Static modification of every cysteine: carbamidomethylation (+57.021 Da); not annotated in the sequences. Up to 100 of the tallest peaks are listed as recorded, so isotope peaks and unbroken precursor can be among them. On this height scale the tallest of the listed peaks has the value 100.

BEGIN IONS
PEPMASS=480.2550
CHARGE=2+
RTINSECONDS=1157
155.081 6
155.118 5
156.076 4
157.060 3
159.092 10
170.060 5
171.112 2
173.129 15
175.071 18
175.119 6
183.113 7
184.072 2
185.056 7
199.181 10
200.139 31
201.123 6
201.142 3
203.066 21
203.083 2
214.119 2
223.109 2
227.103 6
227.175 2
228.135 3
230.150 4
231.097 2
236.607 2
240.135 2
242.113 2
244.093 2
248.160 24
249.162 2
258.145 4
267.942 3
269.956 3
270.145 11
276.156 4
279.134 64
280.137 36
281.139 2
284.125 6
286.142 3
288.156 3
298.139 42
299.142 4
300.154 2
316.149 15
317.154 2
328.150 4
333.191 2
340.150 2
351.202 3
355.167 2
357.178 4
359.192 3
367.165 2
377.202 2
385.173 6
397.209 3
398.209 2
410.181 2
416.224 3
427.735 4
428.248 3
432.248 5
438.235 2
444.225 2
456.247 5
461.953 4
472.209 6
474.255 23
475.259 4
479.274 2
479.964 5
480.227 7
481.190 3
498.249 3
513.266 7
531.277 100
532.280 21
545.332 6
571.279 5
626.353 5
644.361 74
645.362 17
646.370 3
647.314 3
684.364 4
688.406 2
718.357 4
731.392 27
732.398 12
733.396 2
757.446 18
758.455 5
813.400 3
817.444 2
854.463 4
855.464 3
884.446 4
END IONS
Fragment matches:
248.160  y2 +TK
377.202  y3 +E
474.255  y4 +P
531.277  y5 +G
644.361  y6 +L
757.446  y7 +L
203.066  b2 +DS
316.149  b3 +L
813.400  b8
230.150  y2-H2O
359.192  y3-H2O
456.247  y4-H2O
513.266  y5-H2O
626.353  y6-H2O
185.056  b2-H2O
298.139  b3-H2O
175.071  a2
288.156  a3
155.081  int. GP
171.112  int. LG
173.129  int. SL-CO
183.113  int. SL-H2O
199.181  int. LL-CO
201.123  int. SL
227.103  int. PE
227.175  int. LL
231.097  int. ET
284.125  int. GPE
328.150  int. PET
385.173  int. GPET
397.209  int. LGPE
249.162  y2 isotope
299.142  b3-H2O isotope
317.154  b3 isotope
475.259  y4 isotope
532.280  y5 isotope
645.362  y6 isotope
646.370  y6 2nd isotope
758.455  y7 isotope
Hits: {"DSLLGPETK": "near certain"}
Mods: none | Molecular formula: C41H70N10O16 | Calculated monoisotopic mass: 958.4971 Da | Mass error: -1.7 ppm | Cleavages seen: 7 of 8 | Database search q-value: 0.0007 | Precursor neutral mass: 958.495 Da | Stretches of unproven order: D1-S2

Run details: The biological material was derived from Nicotiana benthamiana. The proteins were cleaved with trypsin. Fragment spectra were generated by HCD and measured on Q Exactive.